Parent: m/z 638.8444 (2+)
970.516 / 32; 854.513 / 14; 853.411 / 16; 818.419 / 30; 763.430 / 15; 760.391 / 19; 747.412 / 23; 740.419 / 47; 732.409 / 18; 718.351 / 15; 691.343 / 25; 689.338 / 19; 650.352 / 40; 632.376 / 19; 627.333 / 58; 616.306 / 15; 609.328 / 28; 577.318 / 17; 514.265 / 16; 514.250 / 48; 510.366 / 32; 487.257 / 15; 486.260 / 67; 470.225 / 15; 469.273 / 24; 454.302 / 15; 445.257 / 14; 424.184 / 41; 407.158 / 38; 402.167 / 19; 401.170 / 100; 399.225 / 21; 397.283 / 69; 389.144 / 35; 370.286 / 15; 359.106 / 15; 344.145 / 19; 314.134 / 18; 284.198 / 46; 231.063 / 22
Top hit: DDIGIILINQY
Estimated confidence: 0.99
Modifications: none | Formula: C58H93N13O19 | Precursor error: +2.5 ppm | Explained intensity: 55% | Protein match: V-type proton ATPase subunit F (ATP6V1F, Q16864) | Specificity: one end was not made by the enzyme
Peak assignments:
- 231.063: b2
- 284.198: int(IGI)
- 344.145: b3
- 397.283: int(IGII)
- 399.225: int(DIGI)
- 401.170: b4
- 407.158: y3-NH3
- 424.184: y3
- 454.302: int(ILIN)
- 469.273: int(LINQ)
- 514.250: b5
- 609.328: b6-H2O
- 627.333: b6
- 650.352: y5
- 740.419: b7
- 763.430: y6

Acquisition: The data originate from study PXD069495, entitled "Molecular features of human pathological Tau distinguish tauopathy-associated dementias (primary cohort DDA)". Sampled organism(s): Homo sapiens. Experimental condition: material: cerebral cortex; clinical group: chronic traumatic encephalopathy; extract: sarkosyl-insoluble fraction. Enzymatic digestion was performed using trypsin. Source instrument: timsTOF Pro.